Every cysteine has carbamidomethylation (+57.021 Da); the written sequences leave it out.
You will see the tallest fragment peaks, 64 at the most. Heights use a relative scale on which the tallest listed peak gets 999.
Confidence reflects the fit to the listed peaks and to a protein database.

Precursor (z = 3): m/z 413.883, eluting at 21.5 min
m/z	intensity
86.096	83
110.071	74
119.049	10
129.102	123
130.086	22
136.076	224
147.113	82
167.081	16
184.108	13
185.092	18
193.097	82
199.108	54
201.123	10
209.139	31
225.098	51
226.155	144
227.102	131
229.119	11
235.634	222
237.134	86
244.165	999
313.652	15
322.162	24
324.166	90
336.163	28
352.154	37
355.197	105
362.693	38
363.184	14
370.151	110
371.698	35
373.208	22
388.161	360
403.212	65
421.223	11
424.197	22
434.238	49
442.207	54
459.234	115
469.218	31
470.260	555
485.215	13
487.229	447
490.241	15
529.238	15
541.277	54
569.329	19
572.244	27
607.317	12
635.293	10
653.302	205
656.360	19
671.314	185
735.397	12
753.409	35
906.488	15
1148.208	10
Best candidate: YSHVPSVPEPK
How sure: firm
Mods: none | Calculated monoisotopic mass: 1238.6295 Da | Backbone bonds with an ion: 8 of 10 | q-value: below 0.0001 | From protein: Uncharacterized protein (SMACR_00261, A0A8S9A432) | Taxon: Sordaria macrospora | Measured neutral mass: 1238.627 Da
Explained peaks: {"Imm-H": 110.071, "y1-H2O": 129.102, "y1-NH3": 130.086, "Imm-Y": 136.076, "y1": 147.113, "PS-H2O internal": 167.081, "PS internal": 185.092, "PE-CO internal": 199.108, "HV-CO internal": 209.139, "SH internal": 225.098, "y2-H2O": 226.155, "PE internal": 227.102, "y4++": 235.634, "HV internal": 237.134, "y2": 244.165, "SHV internal": 324.166, "b6++": 336.163, "y3-H2O": 355.197, "b3-H2O": 370.151, "y3": 373.208, "b3": 388.161, "a4": 459.234, "b4-H2O": 469.218, "y4": 470.260, "b4": 487.229, "y5": 569.329, "b6-H2O": 653.302, "y6": 656.360, "b6": 671.314, "y7-H2O": 735.397, "y7": 753.409}

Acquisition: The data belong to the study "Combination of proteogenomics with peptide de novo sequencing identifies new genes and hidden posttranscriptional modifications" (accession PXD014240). The specimen is from Sordaria macrospora. Mycelium ground in liquid nitrogen, buffer extraction, ethanol precipitation, trypsin or GluC digestion; fractionated peptides on Ultimate 3000 nanoLC with Q Exactive HF, or unfractionated on Orbitrap Fusion Lumos for label-free quantification and PRM; PEAKS searches. Sample details: strain: R19027 (wild type); genotype: wild type; genome: PRJNA391581; material: mycelium; time: 7 days; medium: BMM liquid medium; method: trypsin digestion, pH 8. Enzymatic digestion was performed using trypsin.